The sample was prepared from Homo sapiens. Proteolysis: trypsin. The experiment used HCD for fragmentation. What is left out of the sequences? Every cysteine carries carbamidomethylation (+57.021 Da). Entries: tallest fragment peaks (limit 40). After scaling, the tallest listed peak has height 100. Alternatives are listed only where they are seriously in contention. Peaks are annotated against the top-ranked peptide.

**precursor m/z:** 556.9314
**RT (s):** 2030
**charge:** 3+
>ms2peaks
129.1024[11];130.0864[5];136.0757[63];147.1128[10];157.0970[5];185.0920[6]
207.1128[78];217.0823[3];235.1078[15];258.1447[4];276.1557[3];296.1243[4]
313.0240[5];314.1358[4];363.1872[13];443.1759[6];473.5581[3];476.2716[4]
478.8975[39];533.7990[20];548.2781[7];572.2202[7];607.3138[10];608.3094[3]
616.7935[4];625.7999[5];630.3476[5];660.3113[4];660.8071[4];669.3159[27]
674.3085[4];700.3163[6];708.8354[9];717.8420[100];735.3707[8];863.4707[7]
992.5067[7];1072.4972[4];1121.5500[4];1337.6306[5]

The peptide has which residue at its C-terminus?
Lysine (K)

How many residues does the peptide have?
Peptide length = 14 residues.

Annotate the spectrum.
129.10: y1-H2O, 130.09: y1-NH3, 136.08: immonium Y, 147.11: y1, 157.10: internal PS-CO, 185.09: internal PS, 207.11: a2, 217.08: internal SE, 235.11: b2, 258.14: y2-H2O, 276.16: y2, 296.12: internal PSE-H2O, 314.14: internal PSE, 363.19: y3, 443.18: internal PSEE, 476.27: y4, 478.90: y12+++, 572.22: internal PSEEE, 607.31: y5, 616.79: y10-H2O++, 625.80: y10++, 660.31: y11-H2O++, 660.81: y11-NH3++, 669.32: y11++, 700.32: internal PSEEEK, 708.84: y12-H2O++, 717.84: y12++, 735.37: y6, 863.47: y7, 992.51: y8, 1121.55: y9, 1337.63: y11

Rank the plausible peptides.
AYPSEEEKQMLSEK
How sure: 99%
Other possibilities: -